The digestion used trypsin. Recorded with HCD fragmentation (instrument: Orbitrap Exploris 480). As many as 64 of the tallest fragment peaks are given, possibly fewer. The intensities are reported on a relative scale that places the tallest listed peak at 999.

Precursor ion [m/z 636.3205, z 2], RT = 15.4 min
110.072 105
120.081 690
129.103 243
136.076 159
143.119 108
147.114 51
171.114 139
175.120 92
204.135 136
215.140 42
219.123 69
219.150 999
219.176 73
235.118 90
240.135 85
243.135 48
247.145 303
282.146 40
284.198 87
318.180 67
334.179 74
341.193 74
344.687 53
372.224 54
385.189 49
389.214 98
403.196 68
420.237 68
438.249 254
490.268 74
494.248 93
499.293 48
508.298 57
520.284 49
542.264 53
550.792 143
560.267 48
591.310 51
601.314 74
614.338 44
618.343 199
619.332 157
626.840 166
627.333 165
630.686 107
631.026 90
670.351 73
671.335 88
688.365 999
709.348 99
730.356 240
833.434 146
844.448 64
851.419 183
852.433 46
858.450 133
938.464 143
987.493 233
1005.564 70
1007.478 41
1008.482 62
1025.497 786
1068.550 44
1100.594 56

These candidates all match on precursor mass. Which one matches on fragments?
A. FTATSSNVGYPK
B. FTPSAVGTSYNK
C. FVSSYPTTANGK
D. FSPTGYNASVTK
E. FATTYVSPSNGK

C, that is, FVSSYPTTANGK. Series b and y, matched ions: 2 for A, 1 for B, 13 for C, 2 for D and 6 for E.

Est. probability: 0.99
Annotated peaks:
m/z 147.114: y1
m/z 204.135: y2
m/z 318.180: y3
m/z 389.214: y4
m/z 490.268: y5
m/z 591.310: y6
m/z 688.365: y7
m/z 344.687: y7^2+
m/z 851.419: y8
m/z 938.464: y9
m/z 1025.497: y10
m/z 247.145: b2
m/z 334.179: b3
m/z 129.103: y1-H2O
m/z 670.351: y7-H2O
m/z 671.335: y7-NH3
m/z 1007.478: y10-H2O
m/z 1008.482: y10-NH3
m/z 403.196: b4-H2O
m/z 219.150: a2
m/z 542.264: PTTANG internal
m/z 120.081: immonium F
m/z 136.076: immonium Y